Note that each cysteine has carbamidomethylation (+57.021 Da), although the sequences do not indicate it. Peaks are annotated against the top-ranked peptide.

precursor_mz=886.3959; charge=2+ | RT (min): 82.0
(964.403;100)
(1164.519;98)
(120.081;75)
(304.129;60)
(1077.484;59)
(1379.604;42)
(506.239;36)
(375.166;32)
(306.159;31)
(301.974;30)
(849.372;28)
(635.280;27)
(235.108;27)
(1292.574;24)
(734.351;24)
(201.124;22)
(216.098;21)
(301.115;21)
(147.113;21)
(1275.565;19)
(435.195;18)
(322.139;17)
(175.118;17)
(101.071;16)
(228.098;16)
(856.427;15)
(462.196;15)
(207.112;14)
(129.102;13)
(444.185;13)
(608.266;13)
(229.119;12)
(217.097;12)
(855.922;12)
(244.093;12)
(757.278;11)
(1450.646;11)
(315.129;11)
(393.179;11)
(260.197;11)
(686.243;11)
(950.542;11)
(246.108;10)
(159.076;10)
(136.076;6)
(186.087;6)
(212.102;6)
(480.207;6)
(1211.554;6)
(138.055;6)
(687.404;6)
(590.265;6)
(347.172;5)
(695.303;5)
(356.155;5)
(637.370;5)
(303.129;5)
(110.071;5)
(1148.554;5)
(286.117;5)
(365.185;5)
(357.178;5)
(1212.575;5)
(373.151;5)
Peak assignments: 175.118 (y1 +R), 306.159 (y2 +M), 506.239 (y4 +AE), 635.280 (y5 +E), 734.351 (y6 +V), 849.372 (y7 +D), 964.403 (y8 +D), 1077.484 (y9 +I), 1164.519 (y10 +S), 1292.574 (y11 +Q), 1379.604 (y12 +S), 1450.646 (y13 +A), 235.108 (b2 +FS), 322.139 (b3 +S), 393.179 (b4 +A), 480.207 (b5 +S), 608.266 (b6 +Q), 695.303 (b7 +S), 217.097 (b2-H2O), 304.129 (b3-H2O), 375.166 (b4-H2O), 462.196 (b5-H2O), 207.112 (a2), 159.076 (int SA), 201.124 (int SI), 216.098 (int SQ), 228.098 (int SSA-H2O), 229.119 (int ID), 246.108 (int SSA), 303.129 (int SQS), 101.071 (immonium Q), 120.081 (immonium F)
Candidates: {"FSSASQSIDDVEAEMR": "99%"}
Chemical formula: C72H114N20O30S; Monoisotopic mass: 1770.7730 Da; Error: +2.4 ppm; Bond coverage: 13 of 15; Observed mass: 1770.777 Da; Residues whose order the peaks leave open: F1-S2, A13-E14

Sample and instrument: Species: Arabidopsis thaliana. Recorded for this sample: strain: Columbia-0; genotype: wild type. Digested with trypsin. The fragmentation method was HCD, and the measurements were made on Q Exactive HF.